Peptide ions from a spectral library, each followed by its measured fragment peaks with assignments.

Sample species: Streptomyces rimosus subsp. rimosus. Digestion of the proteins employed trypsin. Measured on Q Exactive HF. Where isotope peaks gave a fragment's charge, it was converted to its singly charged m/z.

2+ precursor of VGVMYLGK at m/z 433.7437
70.066 39
71.087 4
72.082 100 imm(V)
74.061 4
84.045 8
84.082 9 imm(K-NH3)
85.102 3
86.097 41 imm(L/I)
88.040 4
101.072 7
102.056 3
104.054 9 imm(M)
110.072 26
112.087 2
114.092 2
115.087 3
120.081 32
129.066 2
129.103 17 a2
130.066 2
130.087 4 y1-NH3
136.076 8 imm(Y)
147.113 7 y1
149.024 2
155.082 4
157.098 7 b2
157.134 3
158.093 3
159.092 3
173.092 3
173.129 2
175.120 15
183.150 2
186.124 3 y2-H2O
191.088 4
197.129 5
201.124 3
203.085 2
203.121 3 internal VM-CO
204.135 11 y2
209.140 5
211.145 2
226.119 2
231.116 2 internal VM
232.141 2
237.136 8
243.116 2
246.128 2
267.116 3 internal MY-CO
275.125 4
288.138 6 internal GVM
295.113 3 internal MY
317.219 8 y3
385.730 5
416.261 2
451.202 2 internal GVMY
480.284 6 y4
482.285 2
611.325 6 y5
641.372 3
641.380 2
673.398 3
767.414 9 y7
770.457 4
Posterior probability: 99%

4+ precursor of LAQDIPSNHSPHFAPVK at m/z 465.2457
129.103 39 y1-H2O
130.087 24 y1-NH3
136.076 100
141.102 10
143.118 28
147.113 31 y1
157.134 40 a2
159.113 8
169.098 9
169.134 17
173.092 7
175.120 28
183.077 8
185.091 7
185.129 35 b2
185.165 8
197.129 10
200.103 15
201.123 20
203.103 11
235.144 7
244.094 18
251.105 8
256.164 20
258.108 8
304.162 15
315.130 19 internal AQD
327.203 7
343.235 26 y3
361.220 8
390.209 15
414.272 7 y4
417.178 10
432.256 18
445.251 10
489.279 22
503.294 26
523.229 11 internal PSNHS
558.338 10
561.338 7 y5
602.367 19
632.340 7
644.319 7
646.355 10
659.332 23
673.401 15
702.368 18
718.375 8
744.440 32
759.438 14
761.430 10
761.437 16
779.367 21
795.452 22 y7
815.468 14
832.444 7
833.330 11
882.484 10 y8
930.399 7
975.436 8
975.447 17
1220.623 10 y11
1299.659 14 y12-H2O
1317.674 17 y12
Posterior probability: 99%

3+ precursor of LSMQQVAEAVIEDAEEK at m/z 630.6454
130.087 4 y1-NH3
136.076 6
143.118 8 internal VA-CO
147.113 11 y1
159.076 16 internal DA-CO
159.091 4
171.113 6 internal VA
173.092 6 internal AE-CO
173.129 5 a2
175.120 6
185.165 11 internal VI-CO
187.072 20 internal DA
201.088 20 internal AE
201.124 7 b2
213.088 5
213.160 5 internal VI
215.140 9 internal IE-CO
243.134 7 internal IE
246.182 5
248.161 6
257.125 6 internal QQ
258.109 12
258.145 11 y2-H2O
272.125 6 internal AEA
272.174 24
276.156 14 y2
286.140 5
300.155 5 internal VAE
316.115 7 internal EDA
358.160 5 internal IED
371.191 5 internal VAEA
387.188 9 y3-H2O
405.199 7 y3
445.157 7 internal EDAE
458.265 12
460.224 6 b4
476.239 22 y4
478.212 4
543.242 9
556.253 5
574.276 5
588.282 17 b5
591.262 30 y5
642.314 9
659.357 4 a6
670.328 4 b6-NH3
687.355 24 b6
702.296 9 y6-H2O
705.339 6
711.454 9
720.306 62 y6
741.374 5
758.387 21 b7
833.389 100 y7
869.417 7 b8-H2O
887.430 16 b8
932.460 22 y8
947.474 6
958.468 15 b9
1003.495 14 y9
1048.523 8
1132.538 6 y10
1149.572 8
1203.577 5 y11
Posterior probability: 99%

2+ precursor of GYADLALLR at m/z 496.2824
70.066 49
72.082 32
74.061 5
84.045 8
84.082 11
86.097 100 imm(L/I)
87.056 3
101.072 7
102.056 8
104.053 4
110.072 51
112.087 5 imm(R-NH3)
115.087 7
120.081 18
129.103 13
130.065 3
130.086 5
136.076 56 imm(Y)
141.102 5
143.118 4
147.114 8
155.082 4
157.134 18 internal LA-CO
158.093 4 y1-NH3
159.092 6
169.098 11
175.120 36 y1
183.150 3
185.129 13 internal LA
185.165 4
187.072 3 internal AD
187.145 8
191.088 10
193.098 91 a2
197.129 5
199.181 7
201.088 5
201.124 3 internal DL-CO
211.145 3
215.139 4
221.093 33 b2
228.134 3
229.118 3 internal DL
268.130 3
268.166 5
271.176 3 y2-NH3
274.188 9
284.124 8
288.204 6 y2
292.130 5 b3
300.155 5 internal ADL
371.192 3 internal ADLA
383.196 5
397.149 3
397.210 4
401.288 9 y3
472.326 26 y4
580.307 4
585.410 29 y5
700.436 32 y6
764.411 4
771.473 49 y7
774.394 3
991.513 39
Posterior probability: 99%